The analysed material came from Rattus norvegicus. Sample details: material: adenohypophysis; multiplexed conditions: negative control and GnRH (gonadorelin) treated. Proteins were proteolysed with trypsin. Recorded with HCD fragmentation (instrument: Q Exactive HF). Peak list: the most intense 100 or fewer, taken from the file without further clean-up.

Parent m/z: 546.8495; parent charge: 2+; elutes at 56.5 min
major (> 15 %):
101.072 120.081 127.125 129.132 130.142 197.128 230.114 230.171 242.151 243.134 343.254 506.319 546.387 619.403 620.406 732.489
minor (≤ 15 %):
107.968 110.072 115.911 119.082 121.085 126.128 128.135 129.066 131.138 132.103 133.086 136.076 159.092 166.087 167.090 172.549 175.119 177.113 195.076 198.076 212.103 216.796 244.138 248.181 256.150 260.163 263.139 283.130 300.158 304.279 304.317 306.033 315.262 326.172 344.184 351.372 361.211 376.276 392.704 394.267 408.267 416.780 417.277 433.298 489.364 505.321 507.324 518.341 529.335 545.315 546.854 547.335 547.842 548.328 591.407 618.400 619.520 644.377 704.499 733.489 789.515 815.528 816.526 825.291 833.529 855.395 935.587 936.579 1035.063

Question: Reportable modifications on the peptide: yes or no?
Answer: Yes, the peptide is modified: a TMT 6/10/11-plex tag on the N-terminus.

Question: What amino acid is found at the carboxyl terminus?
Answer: The residue is leucine or isoleucine (L/I).

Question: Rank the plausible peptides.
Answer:
1) [+229.1629]-LYLLTQL [fairly confident]
2) [+229.1629]-IYILTQL [doubtful]
I/L variants: identical fragment masses.

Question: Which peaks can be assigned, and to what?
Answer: 101.072 is Imm-Q, 126.128 is tag reporter, 127.125 is tag reporter, 128.135 is tag reporter, 129.132 is tag reporter, 130.142 is tag reporter, 131.138 is tag reporter, 132.103 is y1+, 136.076 is Imm-Y, 212.103 is int TQ-H2O, 230.114 is int TQ, 230.171 is whole tag, 242.151 is y2-H2O+, 243.134 is y2-NH3+, 244.138 is y2-NH3+ isotope, 260.163 is y2+, 315.262 is a1+, 343.254 is b1+, 344.184 is y3-NH3+, 361.211 is y3+, 506.319 is b2+, 507.324 is b2+ isotope, 591.407 is a3+, 619.403 is b3+, 620.406 is b3+ isotope, 732.489 is b4+, 733.489 is b4+ isotope, 815.528 is b5-H2O+, 816.526 is b5-H2O+ isotope, 833.529 is b5+